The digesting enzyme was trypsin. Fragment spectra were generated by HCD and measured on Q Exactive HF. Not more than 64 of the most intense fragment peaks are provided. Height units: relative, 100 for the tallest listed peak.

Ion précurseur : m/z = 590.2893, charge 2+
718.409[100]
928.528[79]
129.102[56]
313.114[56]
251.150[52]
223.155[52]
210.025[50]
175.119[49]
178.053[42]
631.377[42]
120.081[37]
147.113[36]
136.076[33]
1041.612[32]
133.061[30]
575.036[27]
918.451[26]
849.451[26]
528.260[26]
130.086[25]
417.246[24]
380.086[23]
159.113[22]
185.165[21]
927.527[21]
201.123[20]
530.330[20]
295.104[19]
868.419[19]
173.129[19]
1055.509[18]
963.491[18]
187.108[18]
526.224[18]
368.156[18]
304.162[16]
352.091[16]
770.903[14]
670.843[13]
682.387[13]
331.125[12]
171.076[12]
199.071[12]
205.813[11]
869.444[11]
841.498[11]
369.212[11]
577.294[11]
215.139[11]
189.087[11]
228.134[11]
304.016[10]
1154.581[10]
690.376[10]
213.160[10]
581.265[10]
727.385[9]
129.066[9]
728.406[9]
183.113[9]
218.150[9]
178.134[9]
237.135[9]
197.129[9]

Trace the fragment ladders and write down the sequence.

The precursor has m/z 590.2893 and charge 2+, which gives a neutral mass of 1178.564 Da.

y ions: C-terminus first, starting mass water plus a proton (19.018):
y1 175.119: +156.101 = R
y2 304.162: +129.043 = E
y3 417.246: +113.084 = L/I
y4 530.330: +113.084 = L/I
y5 631.377: +101.047 = T
y6 718.409: +87.032 = S
y7 849.451: +131.042 = M
y8 963.491: +114.040 = N
The last y ion falls 216.08 short of MH+, which corresponds to maybe D + T, or E + S; order not shown

That gives {216.08}NMSTLLER; these steps do not settle the rest. L = Leu or Ile.

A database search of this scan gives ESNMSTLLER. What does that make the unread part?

ES weighs 216.075, for the gap of 216.08.
Its calculated mass is 1178.560 Da, and the precursor gives 1178.564.

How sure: 0.99
Labelled peaks:
mz,ion
175.12,y1+
304.16,y2+
417.25,y3+
530.33,y4+
631.38,y5+
718.41,y6+
849.45,y7+
963.49,y8+
331.13,b3+
199.07,b2-H2O+
313.11,b3-H2O+
189.09,a2+